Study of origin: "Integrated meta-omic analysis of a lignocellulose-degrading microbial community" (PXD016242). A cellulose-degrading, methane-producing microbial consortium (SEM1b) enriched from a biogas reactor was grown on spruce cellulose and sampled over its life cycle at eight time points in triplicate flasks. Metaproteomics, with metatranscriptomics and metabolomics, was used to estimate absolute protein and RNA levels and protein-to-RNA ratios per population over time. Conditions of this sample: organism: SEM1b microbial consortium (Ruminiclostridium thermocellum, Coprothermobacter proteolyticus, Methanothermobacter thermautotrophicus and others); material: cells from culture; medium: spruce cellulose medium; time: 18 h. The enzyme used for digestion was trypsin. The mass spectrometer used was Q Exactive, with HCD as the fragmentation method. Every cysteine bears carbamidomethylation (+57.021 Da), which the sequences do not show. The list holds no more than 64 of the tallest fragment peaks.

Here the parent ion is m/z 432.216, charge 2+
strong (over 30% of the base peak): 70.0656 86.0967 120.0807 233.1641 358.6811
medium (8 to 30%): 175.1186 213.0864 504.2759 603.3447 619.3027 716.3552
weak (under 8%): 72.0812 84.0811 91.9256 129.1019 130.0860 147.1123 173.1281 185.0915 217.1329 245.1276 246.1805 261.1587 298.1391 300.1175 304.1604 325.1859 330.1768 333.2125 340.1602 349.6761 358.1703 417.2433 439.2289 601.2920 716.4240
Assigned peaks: y1 +R = 175.1186, y2 +E = 304.1604, y3 +L = 417.2433, y4 +S = 504.2759, y5 +D = 619.3027, y6 +P = 716.3552, y6++ = 358.6811, b2 +FP = 245.1276, y5-H2O = 601.2920, y6-H2O++ = 349.6761, a2 = 217.1329, int. PD-CO = 185.0915, int. PD = 213.0864, int. PDS = 300.1175, imm(P) = 70.0656, imm(L/I) = 86.0967, imm(F) = 120.0807
Top hit: FPDSLER
Match confidence: 0.99
Lower-ranked matches: none in contention
Monoisotopic mass: 862.4185 Da
Share of listed intensity explained: 78%
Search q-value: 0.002
Neutral mass: 862.417 Da